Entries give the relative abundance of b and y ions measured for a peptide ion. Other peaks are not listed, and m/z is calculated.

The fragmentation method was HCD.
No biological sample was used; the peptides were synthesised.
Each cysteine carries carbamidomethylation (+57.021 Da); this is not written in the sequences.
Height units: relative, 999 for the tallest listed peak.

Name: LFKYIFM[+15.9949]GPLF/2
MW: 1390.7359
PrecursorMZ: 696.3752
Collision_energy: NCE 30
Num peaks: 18
166.086 500 y1
261.160 460 b2
279.170 170 y2
376.223 579 y3
389.255 250 b3
433.245 779 y4
508.767 320 b8^2
552.318 899 b4
557.294 160 b9^2
580.280 310 y5
665.402 609 b5
727.348 500 y6
812.471 400 b6
959.506 300 b7
1016.527 999 b8
1131.591 519 y9
1226.664 120 b10
1278.659 120 y10

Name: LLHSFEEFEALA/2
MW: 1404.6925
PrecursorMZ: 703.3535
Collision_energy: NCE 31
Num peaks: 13
203.139 460 y2
364.234 150 b3
428.714 90 b7^2
451.266 130 b4
502.248 260 b8^2
566.769 230 b9^2
598.335 90 b5
602.288 40 b10^2
727.377 270 b6
856.420 789 b7
1003.488 619 b8
1132.531 839 b9
1203.568 999 b10

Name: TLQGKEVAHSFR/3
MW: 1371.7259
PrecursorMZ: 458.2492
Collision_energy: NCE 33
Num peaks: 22
175.119 270 y1
215.139 437 b2
273.643 395 y4^2
309.161 146 y5^2
322.187 146 y2
343.198 42 b3
358.696 62 y6^2
409.219 874 y3
423.217 146 y7^2
487.264 270 y8^2
515.775 853 y9^2
526.280 42 b10^2
546.278 853 y4
579.804 395 y10^2
617.315 999 y5
636.346 104 y11^2
657.357 83 b6
716.384 583 y6
756.425 21 b7
845.426 562 y7
973.521 83 y8
1030.543 83 y9

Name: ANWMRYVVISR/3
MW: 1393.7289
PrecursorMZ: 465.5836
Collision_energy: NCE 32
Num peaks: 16
175.119 170 y1
186.087 140 b2
262.151 140 y2
330.158 20 b5^2
372.167 20 b3
375.235 340 y3
446.772 120 y7^2
474.303 470 y4
512.292 440 y8^2
573.372 70 y5
605.332 999 y9^2
659.308 60 b5
662.353 280 y10^2
736.435 80 y6
822.372 60 b6
921.440 30 b7

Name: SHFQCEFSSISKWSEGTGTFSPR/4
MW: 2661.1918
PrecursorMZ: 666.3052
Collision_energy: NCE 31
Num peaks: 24
175.119 519 y1
225.098 829 b2
253.640 160 y4^2
272.172 350 y2
330.632 110 b5^2
359.204 719 y3
372.167 589 b3
395.153 210 b6^2
500.225 609 b4
506.272 999 y4
607.320 470 y5
660.256 370 b5
664.341 879 y6
668.322 120 y18^3
676.833 160 y12^2
720.349 300 y13^2
765.389 360 y7
820.407 350 y15^2
822.410 320 y8
863.923 200 y16^2
936.367 230 b7
951.453 230 y9
1038.485 270 y10
1224.564 340 y11

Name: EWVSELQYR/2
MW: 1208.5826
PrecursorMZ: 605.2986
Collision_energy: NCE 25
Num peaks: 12
175.119 40 y1
316.129 230 b2
338.182 110 y2
398.203 40 y6^2
415.198 50 b3
447.738 90 y7^2
466.241 160 y3
540.777 20 y8^2
579.325 280 y4
708.367 190 y5
795.400 999 y6
894.468 490 y7

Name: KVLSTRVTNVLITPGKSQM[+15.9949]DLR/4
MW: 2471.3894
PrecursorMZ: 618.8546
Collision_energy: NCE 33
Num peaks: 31
175.119 222 y1
228.171 97 b2
288.203 999 y2
341.255 28 b3
403.230 28 y3
447.229 55 y7^2
475.740 55 y8^2
500.301 139 b9^2
524.266 569 y9^2
527.323 28 b15^3
549.835 361 b10^2
550.265 28 y4
574.790 180 y10^2
606.377 222 b11^2
631.332 42 y11^2
662.919 42 b12^2
678.324 55 y5
687.874 28 y12^2
711.388 55 y19^3
713.443 28 b13^2
749.083 153 y20^3
765.356 153 y6
782.105 97 y21^3
893.451 28 y7
950.472 69 y8
999.595 28 b9
1047.525 208 y9
1098.663 55 b10
1148.573 42 y10
1211.747 28 b11
1261.657 14 y11